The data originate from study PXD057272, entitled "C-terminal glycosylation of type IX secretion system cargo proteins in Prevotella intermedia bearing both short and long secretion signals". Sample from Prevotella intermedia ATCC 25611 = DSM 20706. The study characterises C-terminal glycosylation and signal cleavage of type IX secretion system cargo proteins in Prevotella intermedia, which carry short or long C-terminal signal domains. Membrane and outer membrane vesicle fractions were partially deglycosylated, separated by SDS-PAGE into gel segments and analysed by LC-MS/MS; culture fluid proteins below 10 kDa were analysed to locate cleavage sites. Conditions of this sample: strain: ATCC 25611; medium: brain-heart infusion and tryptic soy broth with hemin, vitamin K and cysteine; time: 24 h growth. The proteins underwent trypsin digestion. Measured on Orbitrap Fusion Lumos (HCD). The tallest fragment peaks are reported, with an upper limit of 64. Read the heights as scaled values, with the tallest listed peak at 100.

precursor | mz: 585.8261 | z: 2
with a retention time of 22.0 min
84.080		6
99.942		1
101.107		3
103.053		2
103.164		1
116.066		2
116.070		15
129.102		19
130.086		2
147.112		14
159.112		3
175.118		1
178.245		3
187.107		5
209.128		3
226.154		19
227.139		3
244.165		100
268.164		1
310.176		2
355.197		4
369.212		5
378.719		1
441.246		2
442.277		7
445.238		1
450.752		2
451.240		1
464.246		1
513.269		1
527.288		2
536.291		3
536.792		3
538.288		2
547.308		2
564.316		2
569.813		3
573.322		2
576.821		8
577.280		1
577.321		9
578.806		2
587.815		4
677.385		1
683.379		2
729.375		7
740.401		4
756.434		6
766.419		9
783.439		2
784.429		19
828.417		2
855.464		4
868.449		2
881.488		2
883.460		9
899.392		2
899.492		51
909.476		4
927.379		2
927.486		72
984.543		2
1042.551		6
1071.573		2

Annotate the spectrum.
244.17 -> y2, 927.49 -> b9, 899.49 -> a9, 129.10 -> y1-H2O, 226.15 -> y2-H2O, 784.43 -> b8, 147.11 -> y1, 577.32 -> p-H2O(2+)+i, 766.42 -> b8-H2O, 576.82 -> p-H2O(2+), 729.38 -> y7, 442.28 -> b4, 756.43 -> a8, 84.08 -> K-NH3 immonium, 369.21 -> y3-H2O, 187.11 -> b2, 909.48 -> b9-H2O, 536.79 -> y10(2+)+i, 227.14 -> y2-NH3, 536.29 -> y10(2+), 159.11 -> a2, 101.11 -> K immonium, 1071.57 -> y10, 130.09 -> y1-NH3, 984.54 -> y9, 868.45 -> y8-NH3, 683.38 -> b7, 464.25 -> b9(2+), 268.16 -> b3-H2O

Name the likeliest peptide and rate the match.
VSVRPSGTE(+14.02)PK
Match confidence: highly likely

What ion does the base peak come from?
m/z 244.165 corresponds to y2, i.e. the last 2 residues (PK), charge 1+.